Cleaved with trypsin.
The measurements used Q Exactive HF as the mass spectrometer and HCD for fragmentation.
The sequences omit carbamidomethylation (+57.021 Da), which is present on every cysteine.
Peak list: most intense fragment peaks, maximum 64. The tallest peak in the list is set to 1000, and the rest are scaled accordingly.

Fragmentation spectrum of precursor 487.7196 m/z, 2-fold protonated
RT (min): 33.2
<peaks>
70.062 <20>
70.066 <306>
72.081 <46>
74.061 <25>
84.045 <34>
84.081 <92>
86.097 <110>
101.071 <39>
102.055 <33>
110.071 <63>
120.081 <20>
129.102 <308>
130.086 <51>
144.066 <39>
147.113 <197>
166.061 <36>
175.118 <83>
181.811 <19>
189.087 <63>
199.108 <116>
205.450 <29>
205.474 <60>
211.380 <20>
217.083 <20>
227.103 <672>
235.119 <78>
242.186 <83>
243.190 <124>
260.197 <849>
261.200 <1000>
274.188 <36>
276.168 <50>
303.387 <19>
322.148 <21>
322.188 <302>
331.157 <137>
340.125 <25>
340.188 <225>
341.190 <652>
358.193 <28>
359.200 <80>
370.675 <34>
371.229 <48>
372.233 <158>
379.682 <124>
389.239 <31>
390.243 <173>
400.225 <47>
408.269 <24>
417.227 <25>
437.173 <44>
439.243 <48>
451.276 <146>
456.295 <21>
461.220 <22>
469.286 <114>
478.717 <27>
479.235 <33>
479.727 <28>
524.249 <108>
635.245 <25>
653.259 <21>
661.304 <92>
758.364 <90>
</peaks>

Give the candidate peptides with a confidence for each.
DTPHSDFR
Conf.: 95%

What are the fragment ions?
imm P 70.066; imm T 74.061; imm H 110.071; imm F 120.081; y1 175.118; a2 189.087; b2 217.083; y5-H2O 2+ 322.148; y2 322.188; y5 2+ 331.157; y6-H2O 2+ 370.675; y6 2+ 379.682; parent-H2O 2+ 478.717; y4 524.249; b6-H2O 635.245; b6 653.259; y5 661.304; y6 758.364

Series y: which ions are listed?
y1, y2, y4, y5 and y6.

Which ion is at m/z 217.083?
At m/z 217.083 the ion is b2, which denotes the first 2 residues (DT), charge 1+.

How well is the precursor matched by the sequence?
The error is -0.7 ppm relative to the theoretical m/z of 487.7200.